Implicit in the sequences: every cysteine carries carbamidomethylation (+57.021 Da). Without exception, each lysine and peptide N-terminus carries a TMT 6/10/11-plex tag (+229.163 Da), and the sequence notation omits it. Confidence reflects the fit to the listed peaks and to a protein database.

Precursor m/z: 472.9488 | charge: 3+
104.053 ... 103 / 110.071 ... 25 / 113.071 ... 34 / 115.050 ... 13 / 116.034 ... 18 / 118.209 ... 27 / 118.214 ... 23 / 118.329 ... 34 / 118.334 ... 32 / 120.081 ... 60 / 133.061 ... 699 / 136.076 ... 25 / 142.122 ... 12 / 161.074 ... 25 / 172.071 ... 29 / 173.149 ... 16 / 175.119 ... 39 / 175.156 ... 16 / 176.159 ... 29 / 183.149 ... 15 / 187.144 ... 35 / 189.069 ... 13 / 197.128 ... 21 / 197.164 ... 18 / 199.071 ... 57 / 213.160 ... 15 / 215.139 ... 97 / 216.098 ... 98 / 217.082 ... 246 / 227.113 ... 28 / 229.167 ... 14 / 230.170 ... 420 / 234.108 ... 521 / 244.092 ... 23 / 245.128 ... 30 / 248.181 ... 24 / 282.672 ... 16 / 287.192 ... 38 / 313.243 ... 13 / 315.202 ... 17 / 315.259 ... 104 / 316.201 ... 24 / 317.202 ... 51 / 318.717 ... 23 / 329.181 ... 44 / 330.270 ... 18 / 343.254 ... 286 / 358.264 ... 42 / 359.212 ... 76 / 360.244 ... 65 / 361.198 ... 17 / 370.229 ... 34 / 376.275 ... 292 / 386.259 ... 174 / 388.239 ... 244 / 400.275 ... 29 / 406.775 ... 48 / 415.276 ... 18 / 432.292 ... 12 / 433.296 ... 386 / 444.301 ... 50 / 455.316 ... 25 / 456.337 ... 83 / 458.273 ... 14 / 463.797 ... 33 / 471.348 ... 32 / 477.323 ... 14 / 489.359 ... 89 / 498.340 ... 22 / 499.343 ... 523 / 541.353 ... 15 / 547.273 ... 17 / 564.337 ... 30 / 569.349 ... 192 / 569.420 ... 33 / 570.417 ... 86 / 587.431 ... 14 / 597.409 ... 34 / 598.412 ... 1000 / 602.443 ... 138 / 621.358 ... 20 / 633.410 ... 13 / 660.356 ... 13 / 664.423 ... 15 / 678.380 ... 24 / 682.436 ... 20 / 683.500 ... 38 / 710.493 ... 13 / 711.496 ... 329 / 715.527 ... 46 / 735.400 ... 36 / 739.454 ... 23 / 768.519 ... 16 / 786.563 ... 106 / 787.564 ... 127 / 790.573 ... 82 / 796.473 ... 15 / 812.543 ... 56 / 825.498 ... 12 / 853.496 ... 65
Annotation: y1 +K = 376.28; y2 +G = 433.30; y3 +M = 564.34; y3++ = 282.67; y4 +G = 621.36; y5 +G = 678.38; y6 +G = 735.40; b1 +L = 343.25; b3 +PE = 569.35; b4 +I = 682.44; b5 +G = 739.45; b6 +G = 796.47; b7 +G = 853.50; y1-H2O = 358.26; b4-H2O = 664.42; a1 = 315.26; a3 = 541.35; a7 = 825.50; imm M = 104.05; cleaved tag = 230.17
Best candidate: LPEIGGGMGK
Probability: 0.99
Elemental formula: C57[13C]8H111N13[15N]2O17S | Monoisotopic mass: 1415.8212 Da | Precursor error: +2.4 ppm | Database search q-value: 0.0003 | Source protein: Sec-independent protein translocase protein TatA (tatA, A0A6P1ZFB4) | Position in protein: 26-35 | Taxon: Oceanidesulfovibrio marinus | Precursor neutral mass: 1415.825 Da | Residues whose order the peaks leave open: P2-E3

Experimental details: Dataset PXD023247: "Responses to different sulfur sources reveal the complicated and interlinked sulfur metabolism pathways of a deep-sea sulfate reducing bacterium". Sample species: Oceanidesulfovibrio marinus. Conditions of this sample: run type: fraction series; strain: CS1; material: cells. Enzyme: trypsin. Setup: Q Exactive Plus, HCD.